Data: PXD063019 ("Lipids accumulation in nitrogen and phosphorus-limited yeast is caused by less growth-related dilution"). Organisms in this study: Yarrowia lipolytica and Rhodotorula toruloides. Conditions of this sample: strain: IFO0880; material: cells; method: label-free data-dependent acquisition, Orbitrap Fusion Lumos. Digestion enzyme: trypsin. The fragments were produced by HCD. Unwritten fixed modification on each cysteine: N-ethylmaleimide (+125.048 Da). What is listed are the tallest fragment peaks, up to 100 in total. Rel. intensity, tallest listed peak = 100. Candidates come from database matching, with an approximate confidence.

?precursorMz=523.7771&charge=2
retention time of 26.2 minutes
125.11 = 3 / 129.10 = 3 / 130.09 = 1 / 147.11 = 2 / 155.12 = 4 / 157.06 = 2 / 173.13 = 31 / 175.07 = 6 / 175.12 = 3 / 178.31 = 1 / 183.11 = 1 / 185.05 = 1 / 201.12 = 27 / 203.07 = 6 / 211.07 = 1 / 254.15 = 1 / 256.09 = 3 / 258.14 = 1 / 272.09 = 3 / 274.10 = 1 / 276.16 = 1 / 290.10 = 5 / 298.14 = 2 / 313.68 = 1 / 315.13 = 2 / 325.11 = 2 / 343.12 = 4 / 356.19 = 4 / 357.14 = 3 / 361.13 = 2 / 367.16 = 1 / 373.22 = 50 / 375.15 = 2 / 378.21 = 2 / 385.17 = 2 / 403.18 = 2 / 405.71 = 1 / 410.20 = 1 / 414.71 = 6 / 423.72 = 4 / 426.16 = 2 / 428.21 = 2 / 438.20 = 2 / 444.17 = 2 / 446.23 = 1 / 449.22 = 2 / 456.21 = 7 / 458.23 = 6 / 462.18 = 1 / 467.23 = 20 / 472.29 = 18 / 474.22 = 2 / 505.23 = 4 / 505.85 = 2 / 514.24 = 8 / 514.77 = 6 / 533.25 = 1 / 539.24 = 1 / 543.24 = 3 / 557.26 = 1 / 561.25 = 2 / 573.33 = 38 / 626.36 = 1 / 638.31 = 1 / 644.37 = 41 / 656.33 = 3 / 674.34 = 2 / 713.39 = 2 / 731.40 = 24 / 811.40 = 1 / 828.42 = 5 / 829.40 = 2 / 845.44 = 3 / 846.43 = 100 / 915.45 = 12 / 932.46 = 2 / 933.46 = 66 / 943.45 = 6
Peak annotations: y1 +R (175.12), y2 +T (276.16), y3 +P (373.22), y4 +V (472.29), y5 +T (573.33), y6 +A (644.37), y7 +S (731.40), y8 +D (846.43), y8(2+) (423.72), y9 +S (933.46), y9(2+) (467.23), b2 +LS (201.12), b4 +DS (403.18), b5 +A (474.22), b7 +TV (674.34), y3-NH3 (356.19), y6-H2O (626.36), y6-H2O(2+) (313.68), y7-H2O (713.39), y8-H2O (828.42), y8-NH3 (829.40), y8-H2O(2+) (414.71), y9-H2O (915.45), y9-H2O(2+) (458.23), b2-H2O (183.11), b3-H2O (298.14), b4-H2O (385.17), b5-H2O (456.21), b6-H2O (557.26), b7-H2O (656.33), a2 (173.13), a5 (446.23), parent-H2O(2+) (514.77), int SD-CO (175.07), int SD-H2O (185.05), int SD (203.07), int DSA-H2O (256.09), int SDS-H2O (272.09), int DSA (274.10), int SDS (290.10), int SDSA (361.13), int DSAT (375.15)
Peptide matches: {"LSDSATVPTR": "99%"}
Error: -0.7 ppm | Matched intensity: 86% | Neutral mass: 1045.540 Da